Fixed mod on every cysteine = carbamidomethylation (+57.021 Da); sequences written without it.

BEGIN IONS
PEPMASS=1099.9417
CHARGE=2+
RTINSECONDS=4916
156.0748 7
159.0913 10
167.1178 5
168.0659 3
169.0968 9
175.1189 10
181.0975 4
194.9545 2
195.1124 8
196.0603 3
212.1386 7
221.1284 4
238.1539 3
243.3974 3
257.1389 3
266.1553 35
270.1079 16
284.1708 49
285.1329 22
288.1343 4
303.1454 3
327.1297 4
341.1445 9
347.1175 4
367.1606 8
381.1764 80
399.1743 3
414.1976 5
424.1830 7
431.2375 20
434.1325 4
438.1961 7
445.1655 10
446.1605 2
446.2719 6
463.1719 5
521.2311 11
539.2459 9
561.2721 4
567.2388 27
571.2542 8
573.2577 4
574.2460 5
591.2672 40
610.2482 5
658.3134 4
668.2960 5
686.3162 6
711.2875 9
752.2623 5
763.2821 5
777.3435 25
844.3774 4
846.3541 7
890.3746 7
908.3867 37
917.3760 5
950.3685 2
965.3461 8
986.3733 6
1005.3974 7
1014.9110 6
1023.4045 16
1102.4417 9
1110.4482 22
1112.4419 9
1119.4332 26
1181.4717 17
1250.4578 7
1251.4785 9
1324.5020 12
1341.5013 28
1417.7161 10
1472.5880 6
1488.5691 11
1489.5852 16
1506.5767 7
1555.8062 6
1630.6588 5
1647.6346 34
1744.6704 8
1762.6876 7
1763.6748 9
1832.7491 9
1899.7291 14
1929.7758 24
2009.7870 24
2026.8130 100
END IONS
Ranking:
1) GDPPADGTFCASDMWCFHK (prob. 0.99)
Molecular formula: C95H131N25O30S3
Precursor mass error: +1.5 ppm
Matched intensity: 64%
Cleavages seen: 15 of 18
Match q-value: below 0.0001
Precursor neutral mass: 2197.869 Da
Stretches of unproven order: G1-D2, D6-G7, H18-K19
Fragment annotation:
159.0913: imm W
167.1178: int. PP-CO
169.0968: int. PA
195.1124: int. PP
257.1389: int. FH-CO
270.1079: b3
284.1708: y2
285.1329: int. FH
341.1445: int. PADG
347.1175: int. WC
367.1606: b4
381.1764: int. DPPA
431.2375: y3
434.1325: int. CASD
438.1961: b5
445.1655: int. CFH
539.2459: int. PPADGT
573.2577: y4-H2O
574.2460: y4-NH3
591.2672: y4
610.2482: b7
711.2875: b8
777.3435: y5
908.3867: y6
1005.3974: y7-H2O
1023.4045: y7
1110.4482: y8
1181.4717: y9
1324.5020: y10-NH3
1341.5013: y10
1488.5691: y11
1489.5852: y11 M+1
1744.6704: y14-NH3
1832.7491: y15
1929.7758: y16
2009.7870: y17-NH3
2026.8130: y17

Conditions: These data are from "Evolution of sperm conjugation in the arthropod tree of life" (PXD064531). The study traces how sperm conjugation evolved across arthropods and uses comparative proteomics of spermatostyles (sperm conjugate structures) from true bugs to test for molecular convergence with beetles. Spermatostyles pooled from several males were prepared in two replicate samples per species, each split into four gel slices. Recorded for this sample: organism: Cuerna striata; material: spermatostyles (pooled from several males); extract: SDS-PAGE gel slice, in-gel tryptic digest; fraction: gel slice 2. The proteins were cleaved with trypsin. For these measurements the instrument was Orbitrap Fusion Lumos.